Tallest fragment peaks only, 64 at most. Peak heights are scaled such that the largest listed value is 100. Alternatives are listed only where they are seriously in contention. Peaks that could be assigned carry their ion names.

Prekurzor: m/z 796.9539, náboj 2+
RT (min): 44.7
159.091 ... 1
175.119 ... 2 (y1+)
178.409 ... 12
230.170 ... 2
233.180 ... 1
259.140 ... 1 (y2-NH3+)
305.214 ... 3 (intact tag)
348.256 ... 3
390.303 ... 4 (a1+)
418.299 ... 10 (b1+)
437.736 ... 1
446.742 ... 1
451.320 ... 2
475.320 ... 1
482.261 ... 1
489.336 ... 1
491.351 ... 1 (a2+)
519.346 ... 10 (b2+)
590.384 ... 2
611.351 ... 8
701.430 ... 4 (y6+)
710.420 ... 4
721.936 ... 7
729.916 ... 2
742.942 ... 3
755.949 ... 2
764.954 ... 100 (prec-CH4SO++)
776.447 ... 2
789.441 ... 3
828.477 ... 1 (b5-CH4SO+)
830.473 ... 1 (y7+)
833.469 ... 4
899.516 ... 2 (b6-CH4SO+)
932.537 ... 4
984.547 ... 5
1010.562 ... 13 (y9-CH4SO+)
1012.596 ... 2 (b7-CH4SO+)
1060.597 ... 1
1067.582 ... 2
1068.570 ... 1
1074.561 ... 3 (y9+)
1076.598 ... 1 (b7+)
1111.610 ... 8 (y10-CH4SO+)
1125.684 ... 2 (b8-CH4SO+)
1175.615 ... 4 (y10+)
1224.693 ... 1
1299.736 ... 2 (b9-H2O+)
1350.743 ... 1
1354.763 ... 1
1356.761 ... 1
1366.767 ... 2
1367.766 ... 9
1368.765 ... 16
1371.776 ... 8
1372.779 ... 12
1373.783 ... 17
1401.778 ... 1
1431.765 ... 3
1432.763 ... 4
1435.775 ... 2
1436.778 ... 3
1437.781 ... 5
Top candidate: (+304.21)-LTPM(+15.99)EALLQTR
Confidence: 90%
Modifications: a TMTpro tag on the N-terminus and oxidation on M4
Chemical formula: C63[13C]7H122N16[15N]2O21S
Calculated monoisotopic mass: 1591.8928 Da
Error: +0.3 ppm
Matched intensity: 51%
Bond coverage: 6 of 10
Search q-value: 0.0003
Observed mass: 1591.893 Da

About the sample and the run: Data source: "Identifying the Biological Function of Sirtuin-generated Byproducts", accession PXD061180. The biological material was derived from Homo sapiens. Recorded for this sample: strain: HCT116; material: cell lysate; extract: soluble fraction after 48-58 °C heat gradient; multiplexed treatments: water control, O-acetyl-ADP-ribose, ADP-ribose, nicotinamide, NAD, AMP (1 mM each). Peptides were generated by digestion with trypsin. MS2 spectra: HCD, acquired on Orbitrap Fusion Lumos.